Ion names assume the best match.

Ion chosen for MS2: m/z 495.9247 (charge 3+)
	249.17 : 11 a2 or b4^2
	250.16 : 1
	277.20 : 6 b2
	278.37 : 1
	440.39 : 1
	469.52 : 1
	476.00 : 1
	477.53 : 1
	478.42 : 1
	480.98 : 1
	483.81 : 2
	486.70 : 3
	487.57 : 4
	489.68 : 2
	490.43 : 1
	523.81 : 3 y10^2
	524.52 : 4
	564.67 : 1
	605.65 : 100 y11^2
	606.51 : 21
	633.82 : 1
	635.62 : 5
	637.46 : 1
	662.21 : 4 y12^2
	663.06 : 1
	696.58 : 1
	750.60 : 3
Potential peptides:
1) YIYGGHVAAYMLK, 90%
PTMs: none; Elemental formula: C71H104N16O17S; Precursor error: +2.5 ppm; Share of listed intensity explained: 67%; Bond coverage: 3 of 12; Neutral mass: 1484.752 Da; Order not fixed by the main ion series: G4-K13

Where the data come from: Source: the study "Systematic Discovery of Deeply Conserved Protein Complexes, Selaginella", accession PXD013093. Sampled organism(s): Selaginella moellendorffii. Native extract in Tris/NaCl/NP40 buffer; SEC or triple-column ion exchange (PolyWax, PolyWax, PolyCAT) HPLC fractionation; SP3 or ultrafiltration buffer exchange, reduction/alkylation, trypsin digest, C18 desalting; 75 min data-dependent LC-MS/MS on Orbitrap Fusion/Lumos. Proteolysis was carried out with trypsin. Instrument of acquisition: Orbitrap Fusion Lumos. MS2 resolution: low (0.5 m/z tolerance).